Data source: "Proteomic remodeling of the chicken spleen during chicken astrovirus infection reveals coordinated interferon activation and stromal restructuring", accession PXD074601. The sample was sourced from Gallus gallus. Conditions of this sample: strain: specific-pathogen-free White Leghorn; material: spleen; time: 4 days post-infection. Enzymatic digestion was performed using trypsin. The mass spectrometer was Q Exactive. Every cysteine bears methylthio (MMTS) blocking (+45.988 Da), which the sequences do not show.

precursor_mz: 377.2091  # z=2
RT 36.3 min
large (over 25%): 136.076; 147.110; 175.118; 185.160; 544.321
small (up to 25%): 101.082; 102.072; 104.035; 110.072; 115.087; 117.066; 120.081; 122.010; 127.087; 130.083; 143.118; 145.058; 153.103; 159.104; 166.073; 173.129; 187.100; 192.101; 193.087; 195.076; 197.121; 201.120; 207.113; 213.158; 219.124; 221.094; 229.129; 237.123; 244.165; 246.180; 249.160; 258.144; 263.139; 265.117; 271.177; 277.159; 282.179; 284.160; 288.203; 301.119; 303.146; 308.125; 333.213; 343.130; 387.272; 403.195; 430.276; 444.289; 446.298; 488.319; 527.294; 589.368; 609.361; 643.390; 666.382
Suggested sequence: SGYISVK, probability 99%
PTMs: none; Molecular formula: C34H56N8O11; Theoretical neutral mass: 752.4069 Da; Matched intensity: 32%; Cleavages seen: 5 of 6
What each peak is: 246.180 is y2, 333.213 is y3, 446.298 is y4, 609.361 is y5, 666.382 is y6, 145.058 is b2, 308.125 is b3, 403.195 is b4-H2O, 117.066 is a2, 136.076 is Y immonium